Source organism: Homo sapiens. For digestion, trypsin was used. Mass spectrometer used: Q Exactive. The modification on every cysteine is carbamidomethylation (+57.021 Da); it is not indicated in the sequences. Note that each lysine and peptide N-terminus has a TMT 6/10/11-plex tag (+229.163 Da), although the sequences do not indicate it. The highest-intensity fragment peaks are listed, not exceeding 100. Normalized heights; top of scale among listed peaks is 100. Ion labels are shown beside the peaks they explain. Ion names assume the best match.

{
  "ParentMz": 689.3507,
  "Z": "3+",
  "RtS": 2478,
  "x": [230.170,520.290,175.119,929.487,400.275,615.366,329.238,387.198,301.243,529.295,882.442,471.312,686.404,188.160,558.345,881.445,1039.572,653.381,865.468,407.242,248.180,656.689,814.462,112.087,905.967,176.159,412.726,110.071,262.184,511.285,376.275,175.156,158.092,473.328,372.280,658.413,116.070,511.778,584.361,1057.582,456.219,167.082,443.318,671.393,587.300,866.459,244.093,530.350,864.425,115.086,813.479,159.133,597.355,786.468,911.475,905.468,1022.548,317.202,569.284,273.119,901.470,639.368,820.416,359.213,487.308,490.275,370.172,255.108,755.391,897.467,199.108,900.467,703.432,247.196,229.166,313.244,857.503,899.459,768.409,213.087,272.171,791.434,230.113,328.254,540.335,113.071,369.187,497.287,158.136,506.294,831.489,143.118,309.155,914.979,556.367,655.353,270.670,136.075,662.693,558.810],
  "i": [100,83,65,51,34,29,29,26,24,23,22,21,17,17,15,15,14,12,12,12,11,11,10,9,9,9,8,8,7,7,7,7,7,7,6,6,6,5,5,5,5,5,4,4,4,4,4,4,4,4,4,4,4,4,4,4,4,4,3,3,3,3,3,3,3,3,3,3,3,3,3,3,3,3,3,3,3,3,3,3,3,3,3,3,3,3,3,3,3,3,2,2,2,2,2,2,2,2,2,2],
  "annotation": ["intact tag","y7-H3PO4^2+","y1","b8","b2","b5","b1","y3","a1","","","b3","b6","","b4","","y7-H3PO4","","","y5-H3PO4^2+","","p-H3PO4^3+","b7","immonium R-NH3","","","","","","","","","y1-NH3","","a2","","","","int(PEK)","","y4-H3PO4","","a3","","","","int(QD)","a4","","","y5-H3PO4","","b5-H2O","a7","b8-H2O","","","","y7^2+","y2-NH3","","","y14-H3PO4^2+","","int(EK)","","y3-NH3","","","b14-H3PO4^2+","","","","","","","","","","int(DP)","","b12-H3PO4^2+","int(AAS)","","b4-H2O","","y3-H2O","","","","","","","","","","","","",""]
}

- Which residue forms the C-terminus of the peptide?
  Arginine, written R.

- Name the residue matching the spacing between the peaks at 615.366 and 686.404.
  The step is 71.038; alanine (A) has residue mass 71.037 and matches it.

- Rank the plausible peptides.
    VAASGAQDPEKS(ph)PDR, probability 99%

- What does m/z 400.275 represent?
  Ion b2 is the peak at m/z 400.275: the first 2 residues (VA), charge 1+.

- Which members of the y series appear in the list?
  y1, y3 and y7.

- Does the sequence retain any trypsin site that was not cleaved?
  n = 1; after K11.

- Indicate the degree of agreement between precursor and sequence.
  From the calculated m/z, 689.3488, an error of +2.7 ppm follows.